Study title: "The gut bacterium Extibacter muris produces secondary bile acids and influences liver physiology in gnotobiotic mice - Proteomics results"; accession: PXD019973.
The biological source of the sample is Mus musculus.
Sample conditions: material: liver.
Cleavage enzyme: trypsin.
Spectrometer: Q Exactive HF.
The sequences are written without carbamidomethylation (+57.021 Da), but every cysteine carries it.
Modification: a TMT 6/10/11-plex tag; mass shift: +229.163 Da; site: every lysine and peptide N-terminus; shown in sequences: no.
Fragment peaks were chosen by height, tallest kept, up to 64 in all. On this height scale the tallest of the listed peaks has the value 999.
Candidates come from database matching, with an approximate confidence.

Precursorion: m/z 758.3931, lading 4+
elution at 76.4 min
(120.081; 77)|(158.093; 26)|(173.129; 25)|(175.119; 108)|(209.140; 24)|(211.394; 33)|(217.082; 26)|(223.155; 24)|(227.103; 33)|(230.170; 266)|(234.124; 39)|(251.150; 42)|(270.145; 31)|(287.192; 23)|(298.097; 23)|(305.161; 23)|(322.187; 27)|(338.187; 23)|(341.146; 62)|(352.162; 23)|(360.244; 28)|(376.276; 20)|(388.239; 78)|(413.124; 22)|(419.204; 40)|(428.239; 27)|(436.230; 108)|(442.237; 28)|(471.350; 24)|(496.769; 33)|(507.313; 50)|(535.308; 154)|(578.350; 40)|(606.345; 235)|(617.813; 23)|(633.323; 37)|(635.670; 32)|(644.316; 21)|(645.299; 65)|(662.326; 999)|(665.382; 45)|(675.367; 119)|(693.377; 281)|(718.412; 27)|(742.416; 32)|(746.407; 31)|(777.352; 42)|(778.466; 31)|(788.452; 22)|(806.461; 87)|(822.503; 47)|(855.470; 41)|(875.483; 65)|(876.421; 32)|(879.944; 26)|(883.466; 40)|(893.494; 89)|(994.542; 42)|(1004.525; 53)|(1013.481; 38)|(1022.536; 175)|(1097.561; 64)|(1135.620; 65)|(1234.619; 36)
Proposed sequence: GTFASLSELHCDKLHVDPENFR (99%)
Mods: only the fixed ones
Theoretical neutral mass: 3029.5435 Da
Error: -0.1 ppm
Backbone bonds with an ion: 19 of 21
Neutral mass: 3029.543 Da
Peaks accounted for:
120.08 → F immonium
158.09 → y1-NH3+
175.12 → y1+
217.08 → SE internal
223.16 → LH-CO internal
227.10 → PE internal
230.17 → cleaved tag
251.15 → LH internal
287.19 → b1+
298.10 → HC internal
305.16 → y2-NH3+
322.19 → y2+
341.15 → PEN internal
352.16 → HVD internal
360.24 → a2+
388.24 → b2+
413.12 → HCD internal
419.20 → y3-NH3+
436.23 → y3+
471.35 → KL internal
507.31 → a3+
535.31 → b3+
578.35 → a4+
606.35 → b4+
633.32 → CDK internal
635.67 → b13+++
644.32 → y5-H2O+
645.30 → y5-NH3+
662.33 → y5+
665.38 → a5+
675.37 → b5-H2O+
693.38 → b5+
742.42 → y10++
746.41 → CDKL internal
777.35 → y6+
778.47 → a6+
788.45 → b6-H2O+
806.46 → b6+
875.48 → b7-H2O+
876.42 → y7+
879.94 → y12++
893.49 → b7+
994.54 → a8+
1004.53 → b8-H2O+
1013.48 → y8+
1022.54 → b8+
1135.62 → b9+